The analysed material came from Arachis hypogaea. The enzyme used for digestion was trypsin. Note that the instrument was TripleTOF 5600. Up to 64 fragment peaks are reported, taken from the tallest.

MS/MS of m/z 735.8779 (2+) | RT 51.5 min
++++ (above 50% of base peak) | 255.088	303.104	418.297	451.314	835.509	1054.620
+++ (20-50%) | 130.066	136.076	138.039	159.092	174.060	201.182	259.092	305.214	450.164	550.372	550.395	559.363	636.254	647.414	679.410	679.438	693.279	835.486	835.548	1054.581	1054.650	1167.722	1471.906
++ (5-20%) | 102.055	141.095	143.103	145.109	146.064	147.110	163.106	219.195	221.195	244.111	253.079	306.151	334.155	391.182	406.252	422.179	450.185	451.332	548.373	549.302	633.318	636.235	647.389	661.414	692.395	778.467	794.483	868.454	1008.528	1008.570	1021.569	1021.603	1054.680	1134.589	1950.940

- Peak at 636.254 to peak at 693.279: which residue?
  The two peaks differ by 57.025; this matches glycine (G), residue mass 57.021.

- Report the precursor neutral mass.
  1469.741 Da, the result of (m/z minus 1.00728) times 2.

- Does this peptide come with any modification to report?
  Yes - acetylation on the N-terminus and an iTRAQ 8-plex tag on K9.

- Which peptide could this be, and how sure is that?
  (ac)-MEFWGVEVK(itraq8) (confidence 99%)

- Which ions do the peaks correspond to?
  Imm-E = 102.055; a1 = 146.064; Imm-W = 159.092; b1 = 174.060; b2 = 303.104; whole tag = 305.214; internal FWG = 391.182; a3 = 422.179; b3 = 450.164; y1 = 451.314; y2 = 550.395; b4 = 636.254; y3-H2O = 661.414; y3 = 679.438; b5 = 693.279; y5 = 835.509; y6 = 1021.603

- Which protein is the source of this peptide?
  C2H2-type domain-containing protein (Ahy_A06g027933, A0A445CQ48), residues 1 to 9 (not unique: other genes encoding it, 2).